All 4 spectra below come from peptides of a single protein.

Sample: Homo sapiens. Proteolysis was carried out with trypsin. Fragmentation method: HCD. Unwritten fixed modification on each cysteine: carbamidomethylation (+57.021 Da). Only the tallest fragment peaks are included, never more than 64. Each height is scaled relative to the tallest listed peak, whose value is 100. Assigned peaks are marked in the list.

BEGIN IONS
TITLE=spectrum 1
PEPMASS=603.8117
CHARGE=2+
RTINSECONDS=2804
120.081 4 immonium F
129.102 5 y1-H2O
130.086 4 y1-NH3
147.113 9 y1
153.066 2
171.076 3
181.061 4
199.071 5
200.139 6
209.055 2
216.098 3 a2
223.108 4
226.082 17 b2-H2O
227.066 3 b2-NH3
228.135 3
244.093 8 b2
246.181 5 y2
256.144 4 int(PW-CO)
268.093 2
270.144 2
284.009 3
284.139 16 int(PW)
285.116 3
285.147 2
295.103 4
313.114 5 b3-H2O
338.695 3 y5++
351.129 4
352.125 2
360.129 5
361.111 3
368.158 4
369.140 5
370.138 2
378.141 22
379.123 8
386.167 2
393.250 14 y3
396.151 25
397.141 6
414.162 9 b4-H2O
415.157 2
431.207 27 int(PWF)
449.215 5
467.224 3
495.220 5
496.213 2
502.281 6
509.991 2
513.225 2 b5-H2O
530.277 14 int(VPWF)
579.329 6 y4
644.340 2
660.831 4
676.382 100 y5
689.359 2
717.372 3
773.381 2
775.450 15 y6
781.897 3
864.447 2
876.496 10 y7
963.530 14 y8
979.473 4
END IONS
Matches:
#1 ENSTVPWFVK, 99%

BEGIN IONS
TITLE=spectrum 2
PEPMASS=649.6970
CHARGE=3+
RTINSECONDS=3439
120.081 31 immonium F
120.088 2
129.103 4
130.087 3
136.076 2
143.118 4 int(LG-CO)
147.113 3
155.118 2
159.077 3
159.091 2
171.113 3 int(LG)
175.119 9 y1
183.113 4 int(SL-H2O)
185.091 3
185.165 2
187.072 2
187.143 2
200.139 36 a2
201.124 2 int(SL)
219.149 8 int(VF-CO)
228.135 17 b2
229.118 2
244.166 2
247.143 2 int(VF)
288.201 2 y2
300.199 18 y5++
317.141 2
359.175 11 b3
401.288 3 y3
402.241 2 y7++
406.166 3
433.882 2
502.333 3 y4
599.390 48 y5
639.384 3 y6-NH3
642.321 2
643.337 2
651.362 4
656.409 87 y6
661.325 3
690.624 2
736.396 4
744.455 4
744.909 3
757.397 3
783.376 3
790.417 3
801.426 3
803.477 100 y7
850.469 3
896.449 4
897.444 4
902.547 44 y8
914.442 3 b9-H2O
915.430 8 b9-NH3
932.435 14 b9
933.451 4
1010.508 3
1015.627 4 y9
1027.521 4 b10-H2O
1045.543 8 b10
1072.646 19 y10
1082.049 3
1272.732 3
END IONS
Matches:
#1 NLMSTQSLGIVFGPTLLR, 99%

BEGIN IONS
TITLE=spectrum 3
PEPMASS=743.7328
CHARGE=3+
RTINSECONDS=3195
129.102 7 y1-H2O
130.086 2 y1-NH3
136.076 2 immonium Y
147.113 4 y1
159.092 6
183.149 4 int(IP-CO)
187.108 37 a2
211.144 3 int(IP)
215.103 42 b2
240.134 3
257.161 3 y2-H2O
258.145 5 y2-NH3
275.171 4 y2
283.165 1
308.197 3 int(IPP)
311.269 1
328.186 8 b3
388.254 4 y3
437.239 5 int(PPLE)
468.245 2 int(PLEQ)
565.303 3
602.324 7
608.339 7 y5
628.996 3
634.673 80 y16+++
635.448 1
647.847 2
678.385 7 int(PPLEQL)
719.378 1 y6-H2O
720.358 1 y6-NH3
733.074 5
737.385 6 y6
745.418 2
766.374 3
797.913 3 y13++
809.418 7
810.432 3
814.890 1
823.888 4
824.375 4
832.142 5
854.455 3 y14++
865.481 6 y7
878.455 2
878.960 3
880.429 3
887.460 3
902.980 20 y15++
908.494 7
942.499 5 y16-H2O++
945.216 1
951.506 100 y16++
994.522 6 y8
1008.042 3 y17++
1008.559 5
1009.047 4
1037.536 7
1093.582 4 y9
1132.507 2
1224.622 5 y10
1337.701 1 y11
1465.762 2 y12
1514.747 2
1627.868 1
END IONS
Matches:
#1 DVIPPLEQLMVEKEGYLQK, 99%

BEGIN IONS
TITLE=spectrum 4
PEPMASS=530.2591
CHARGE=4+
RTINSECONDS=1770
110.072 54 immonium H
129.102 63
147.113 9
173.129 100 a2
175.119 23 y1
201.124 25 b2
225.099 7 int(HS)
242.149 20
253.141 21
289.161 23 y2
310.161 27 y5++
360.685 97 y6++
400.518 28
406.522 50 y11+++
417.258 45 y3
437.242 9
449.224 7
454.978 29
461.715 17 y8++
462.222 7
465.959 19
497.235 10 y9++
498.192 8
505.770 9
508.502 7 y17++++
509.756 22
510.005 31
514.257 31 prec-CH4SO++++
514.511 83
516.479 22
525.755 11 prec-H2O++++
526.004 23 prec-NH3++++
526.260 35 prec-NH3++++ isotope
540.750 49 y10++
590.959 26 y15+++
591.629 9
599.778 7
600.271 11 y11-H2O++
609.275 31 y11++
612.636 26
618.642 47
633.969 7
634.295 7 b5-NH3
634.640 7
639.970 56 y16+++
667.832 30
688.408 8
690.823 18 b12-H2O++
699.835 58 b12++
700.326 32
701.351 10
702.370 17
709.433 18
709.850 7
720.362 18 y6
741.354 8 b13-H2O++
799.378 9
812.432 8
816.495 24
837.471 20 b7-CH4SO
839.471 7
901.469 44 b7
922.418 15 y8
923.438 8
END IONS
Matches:
#1 SLM(+15.99)FRLHHSASDTSDKNR, 99%

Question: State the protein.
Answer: Rho GTPase-activating protein 15 (ARHGAP15, Q53QZ3).

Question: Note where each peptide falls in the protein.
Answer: DVIPPLEQLMVEKEGYLQK (70-88), SLMFRLHHSASDTSDKNR (233-250), ENSTVPWFVK (290-299), NLMSTQSLGIVFGPTLLR (423-440).

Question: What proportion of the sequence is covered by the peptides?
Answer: Coverage by residue: 65 of 475 (14%).